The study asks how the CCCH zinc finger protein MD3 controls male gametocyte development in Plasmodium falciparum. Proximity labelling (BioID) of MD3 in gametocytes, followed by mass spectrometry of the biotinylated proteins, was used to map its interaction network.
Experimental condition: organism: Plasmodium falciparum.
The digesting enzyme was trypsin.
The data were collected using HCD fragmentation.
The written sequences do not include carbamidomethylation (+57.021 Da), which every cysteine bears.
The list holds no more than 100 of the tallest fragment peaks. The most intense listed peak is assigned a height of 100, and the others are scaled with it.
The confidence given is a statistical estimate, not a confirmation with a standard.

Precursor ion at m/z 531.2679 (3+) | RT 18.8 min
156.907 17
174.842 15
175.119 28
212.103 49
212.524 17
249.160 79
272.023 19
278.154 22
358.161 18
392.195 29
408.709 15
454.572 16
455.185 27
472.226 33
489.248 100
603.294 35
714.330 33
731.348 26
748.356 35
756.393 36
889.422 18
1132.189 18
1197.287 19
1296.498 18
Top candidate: YIKDNNLQNPNMK - 99%
PTMs: none | Formula: C68H110N20O22S | Precursor error: -0.3 ppm | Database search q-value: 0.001 | Observed mass: 1590.782 Da | Order not fixed by the main ion series: Y1-N6, M12-K13
What each peak is: internal NP at 212.103, a(2) at 249.160, y(2) at 278.154, y(3) at 392.195, y(4)-NH3 at 472.226, y(4) at 489.248, y(5) at 603.294, y(6)-NH3 at 714.330, y(6) at 731.348, b(6) at 748.356